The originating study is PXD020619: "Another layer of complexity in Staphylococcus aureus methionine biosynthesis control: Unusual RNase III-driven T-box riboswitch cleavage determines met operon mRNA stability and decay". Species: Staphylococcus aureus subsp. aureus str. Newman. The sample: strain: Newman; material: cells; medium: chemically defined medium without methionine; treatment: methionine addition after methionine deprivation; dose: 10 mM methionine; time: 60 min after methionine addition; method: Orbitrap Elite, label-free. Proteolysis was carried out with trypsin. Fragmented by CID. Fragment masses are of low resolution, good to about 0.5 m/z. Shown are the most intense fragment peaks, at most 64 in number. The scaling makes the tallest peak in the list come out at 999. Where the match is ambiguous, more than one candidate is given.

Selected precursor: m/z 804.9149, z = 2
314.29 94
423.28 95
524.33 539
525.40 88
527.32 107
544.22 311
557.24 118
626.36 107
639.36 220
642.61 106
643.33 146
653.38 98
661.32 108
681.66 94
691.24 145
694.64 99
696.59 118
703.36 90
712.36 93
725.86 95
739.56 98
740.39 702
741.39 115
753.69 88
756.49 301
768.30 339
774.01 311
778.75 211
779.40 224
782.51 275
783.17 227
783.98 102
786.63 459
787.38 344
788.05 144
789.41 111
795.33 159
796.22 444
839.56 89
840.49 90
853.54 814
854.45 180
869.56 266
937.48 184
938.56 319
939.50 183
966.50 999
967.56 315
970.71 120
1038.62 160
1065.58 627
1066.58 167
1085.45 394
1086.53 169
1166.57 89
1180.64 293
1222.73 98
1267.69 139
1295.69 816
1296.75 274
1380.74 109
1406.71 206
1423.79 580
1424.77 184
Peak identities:
314.29	b2
423.28	y3
524.33	y4
525.40	y4 iso1
527.32	b4-NH3
544.22	b4
626.36	b5-NH3
639.36	y5
643.33	b5
712.36	y12 2+
740.39	y6
741.39	y6 iso1
756.49	b6
796.22	precursor-H2O 2+
853.54	y7
854.45	y7 iso1
869.56	b7
966.50	y8
967.56	y8 iso1
970.71	b8
1065.58	y9
1066.58	y9 iso1
1085.45	b9
1086.53	b9 iso1
1180.64	y10
1295.69	y11
1296.75	y11 iso1
1406.71	y12-NH3 or a12
1423.79	y12
1424.77	y12 iso1
Rank 1: (cam)-KQDDVLLTDTTFR, 70%; K(cam)QDDVLLTDTTFR, 15%
Protein match: Pyruvate carboxylase (pycA, A0A0H3JRU9) | Residues: 529-541 | Precursor neutral mass: 1607.815 Da